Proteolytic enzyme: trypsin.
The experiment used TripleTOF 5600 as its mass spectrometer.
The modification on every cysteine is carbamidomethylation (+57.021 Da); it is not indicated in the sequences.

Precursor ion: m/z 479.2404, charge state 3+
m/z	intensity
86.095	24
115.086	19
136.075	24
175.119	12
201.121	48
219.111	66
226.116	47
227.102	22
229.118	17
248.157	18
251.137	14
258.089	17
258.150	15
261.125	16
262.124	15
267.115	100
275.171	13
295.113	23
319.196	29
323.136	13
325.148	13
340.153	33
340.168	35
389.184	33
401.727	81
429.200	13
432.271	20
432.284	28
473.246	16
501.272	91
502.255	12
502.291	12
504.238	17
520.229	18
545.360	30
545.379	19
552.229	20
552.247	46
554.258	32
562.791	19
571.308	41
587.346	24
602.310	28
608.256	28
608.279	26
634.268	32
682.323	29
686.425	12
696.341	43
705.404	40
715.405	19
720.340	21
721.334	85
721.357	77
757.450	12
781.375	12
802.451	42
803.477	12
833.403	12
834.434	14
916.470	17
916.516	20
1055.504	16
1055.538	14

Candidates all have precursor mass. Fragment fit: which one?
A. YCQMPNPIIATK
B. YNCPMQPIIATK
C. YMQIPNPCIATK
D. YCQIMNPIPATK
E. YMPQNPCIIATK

Answer: E
Matches (b and y ions) = 4 for A, 4 for B, 5 for C, 2 for D and 11 for E.

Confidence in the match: 99%
Ion assignments: 248.16 y2, 319.20 y3, 432.28 y4, 545.36 y5, 705.40 y6, 802.45 y7, 401.73 y7++, 571.31 y10++, 295.11 b2, 520.23 b4, 634.27 b5, 562.79 y10-NH3++, 267.12 a2, 473.25 precursor-H2O+++, 86.10 Imm-L/I, 136.08 Imm-Y